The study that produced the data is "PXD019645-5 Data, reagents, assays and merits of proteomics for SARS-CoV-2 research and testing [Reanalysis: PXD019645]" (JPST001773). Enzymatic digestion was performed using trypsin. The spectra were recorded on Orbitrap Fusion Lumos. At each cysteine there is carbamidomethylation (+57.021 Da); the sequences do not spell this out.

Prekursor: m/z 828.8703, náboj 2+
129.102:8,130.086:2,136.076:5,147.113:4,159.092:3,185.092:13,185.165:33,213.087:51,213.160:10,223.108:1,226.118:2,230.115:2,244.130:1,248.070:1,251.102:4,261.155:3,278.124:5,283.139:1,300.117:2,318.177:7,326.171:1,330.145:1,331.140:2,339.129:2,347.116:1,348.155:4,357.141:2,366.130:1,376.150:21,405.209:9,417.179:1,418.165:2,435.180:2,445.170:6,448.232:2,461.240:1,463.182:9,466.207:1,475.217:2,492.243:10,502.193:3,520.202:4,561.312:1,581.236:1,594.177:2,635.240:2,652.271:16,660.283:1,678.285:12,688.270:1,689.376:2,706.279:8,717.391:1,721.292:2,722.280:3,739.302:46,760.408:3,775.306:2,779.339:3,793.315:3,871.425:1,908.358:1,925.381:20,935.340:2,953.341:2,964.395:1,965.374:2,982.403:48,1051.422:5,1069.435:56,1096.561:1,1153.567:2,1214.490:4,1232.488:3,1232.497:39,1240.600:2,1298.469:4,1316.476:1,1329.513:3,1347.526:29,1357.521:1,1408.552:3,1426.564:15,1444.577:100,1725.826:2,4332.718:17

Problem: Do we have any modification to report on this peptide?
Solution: None to report.

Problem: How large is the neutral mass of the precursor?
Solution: M = (m/z − 1.00728) × 2 = 1655.726 Da.

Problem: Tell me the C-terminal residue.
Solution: Lysine (K)

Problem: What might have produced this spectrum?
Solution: VLPDYSGWSCSSGNK
Est. probability: 99%

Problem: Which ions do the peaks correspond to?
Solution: y13 (1444.58), y10 (1069.44), int(PD) (213.09), y9 (982.40), y7 (739.30), y11 (1232.50), a2 (185.17), y12 (1347.53), int(PDY) (376.15), y8 (925.38), y6 (652.27), y13-18 (1426.56), int(PD-28) (185.09), y5 (492.24), b2 (213.16), int(PDYS) (463.18), y4 (405.21), int(PDYSGW) (706.28), y1-18 (129.10), y3 (318.18), y10-18 (1051.42), imm. Y (136.08), int(PDYSG) (520.20), int(YS) (251.10), y11-18 (1214.49), y1 (147.11), y14^2 (779.34), y2 (261.16), y12-18 (1329.51), y7-17 (722.28), imm. W (159.09), y5-17 (475.22), y6-17 (635.24), y7-18 (721.29), int(SGW) (331.14), y1-17 (130.09), y9-17 (965.37), y8-17 (908.36), int(YS-28) (223.11), int(LPD) (326.17), int(SC) (248.07), y2-17 (244.13), int(DYS) (366.13), y9-18 (964.40)